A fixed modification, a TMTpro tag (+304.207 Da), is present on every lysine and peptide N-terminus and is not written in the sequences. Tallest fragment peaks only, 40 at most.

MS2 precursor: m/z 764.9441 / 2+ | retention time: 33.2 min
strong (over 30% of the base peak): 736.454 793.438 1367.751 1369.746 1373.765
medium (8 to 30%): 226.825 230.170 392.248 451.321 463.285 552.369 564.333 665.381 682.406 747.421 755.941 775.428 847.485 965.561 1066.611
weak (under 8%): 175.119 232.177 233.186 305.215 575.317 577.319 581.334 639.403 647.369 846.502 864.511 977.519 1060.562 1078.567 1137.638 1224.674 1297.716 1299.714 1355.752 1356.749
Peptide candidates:
1) SATTQPSTK, probability 0.99
Modified residues: only the fixed ones
Monoisotopic mass: 1527.8754 Da
Precursor error: -1.1 ppm
Matched intensity: 60%
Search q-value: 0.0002
Order not shown by the fragments: none
Assignments:
| m/z | ion |
|---|---|
| 451.321 | y(1) |
| 552.369 | y(2) |
| 639.403 | y(3) |
| 736.454 | y(4) |
| 864.511 | y(5) |
| 965.561 | y(6) |
| 1066.611 | y(7) |
| 1137.638 | y(8) |
| 392.248 | b(1) |
| 463.285 | b(2) |
| 564.333 | b(3) |
| 665.381 | b(4) |
| 793.438 | b(5) |
| 977.519 | b(7) |
| 1078.567 | b(8) |
| 846.502 | y(5)-18 |
| 847.485 | y(5)-17 |
| 647.369 | b(4)-18 |
| 775.428 | b(5)-18 |
| 1060.562 | b(8)-18 |
| 755.941 | p-18(2+) |
| 305.215 | cleaved tag |

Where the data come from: Digestion enzyme: trypsin. MS used: Orbitrap Fusion Lumos.